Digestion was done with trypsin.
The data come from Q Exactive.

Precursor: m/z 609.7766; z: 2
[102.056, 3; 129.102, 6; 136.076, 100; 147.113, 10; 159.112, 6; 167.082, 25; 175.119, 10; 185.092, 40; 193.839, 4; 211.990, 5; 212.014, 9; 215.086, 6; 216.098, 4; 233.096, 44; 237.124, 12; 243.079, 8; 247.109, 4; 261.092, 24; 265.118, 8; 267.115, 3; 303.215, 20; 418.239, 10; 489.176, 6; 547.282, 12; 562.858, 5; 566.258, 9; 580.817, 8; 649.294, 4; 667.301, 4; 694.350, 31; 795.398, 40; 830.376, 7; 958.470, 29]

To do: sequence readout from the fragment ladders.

The uncharged mass of the precursor at m/z 609.7766 (2+) is 1217.539 Da.

y-ion ladder, read starting at the C-terminus, from H2O plus a proton (19.018):
y1 147.113: +128.095 = K
y2 303.215: +156.102 = R
y3 418.239: +115.024 = D
y4 547.282: +129.043 = E
y5 694.350: +147.068 = F
y6 795.398: +101.048 = T
y7 958.470: +163.072 = Y
How far from the last y ion to MH+? 260.08 = maybe E + M; order not shown

From these steps alone: [260.08]YTFEDRK.

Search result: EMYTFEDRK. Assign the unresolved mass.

260.08 Da is EM, whose residues add up to 260.083.
The peptide's calculated mass is 1217.539 Da.

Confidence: 0.99
Peak labels:
ion	m/z
a1	102.056
y1-H2O	129.102
imm Y	136.076
y1	147.113
a2	233.096
YT-CO internal	237.124
b2-H2O	243.079
YT-H2O internal	247.109
b2	261.092
YT internal	265.118
y2	303.215
y3	418.239
y4	547.282
y5	694.350
y6	795.398
y7	958.470